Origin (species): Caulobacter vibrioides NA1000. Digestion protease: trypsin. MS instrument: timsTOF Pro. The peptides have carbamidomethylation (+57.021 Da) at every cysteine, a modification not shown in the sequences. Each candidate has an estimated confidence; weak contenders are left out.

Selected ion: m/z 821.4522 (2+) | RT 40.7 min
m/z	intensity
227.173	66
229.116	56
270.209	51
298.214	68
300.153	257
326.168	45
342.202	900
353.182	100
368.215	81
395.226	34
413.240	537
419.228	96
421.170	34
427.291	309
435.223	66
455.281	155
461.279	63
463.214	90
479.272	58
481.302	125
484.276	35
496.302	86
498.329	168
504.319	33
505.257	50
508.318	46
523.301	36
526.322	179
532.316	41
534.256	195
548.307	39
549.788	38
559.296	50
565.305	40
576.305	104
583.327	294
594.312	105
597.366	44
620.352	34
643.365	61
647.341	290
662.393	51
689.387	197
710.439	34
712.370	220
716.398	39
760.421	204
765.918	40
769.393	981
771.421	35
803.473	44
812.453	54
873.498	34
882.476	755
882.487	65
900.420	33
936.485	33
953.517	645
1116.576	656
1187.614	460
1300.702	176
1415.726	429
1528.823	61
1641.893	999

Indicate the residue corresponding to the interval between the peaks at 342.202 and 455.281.
They sit 113.079 apart, and that matches leucine or isoleucine (L/I) (residue mass 113.084).

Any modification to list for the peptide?
None.

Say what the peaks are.
227.173,b2
229.116,internal-LD
300.153,internal-DIA
342.202,b3
413.240,internal-LDIA
419.228,internal-IAYA
427.291,a4
455.281,b4
463.214,internal-DIAY
479.272,y4-NH3
496.302,y4
498.329,a5
508.318,b5-H2O
526.322,b5
549.788,y10-H2O^2
583.327,y5
594.312,y11^2
689.387,b6
712.370,y6
760.421,b7
769.393,y7
812.453,prec-H2O^2
873.498,b8
882.476,y8
936.485,y9-NH3
953.517,y9
1116.576,y10
1187.614,y11
1300.702,y12
1415.726,y13
1528.823,y14
1641.893,prec

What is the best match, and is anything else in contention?
LLDIAYALGESHALR
How sure: confident, 99%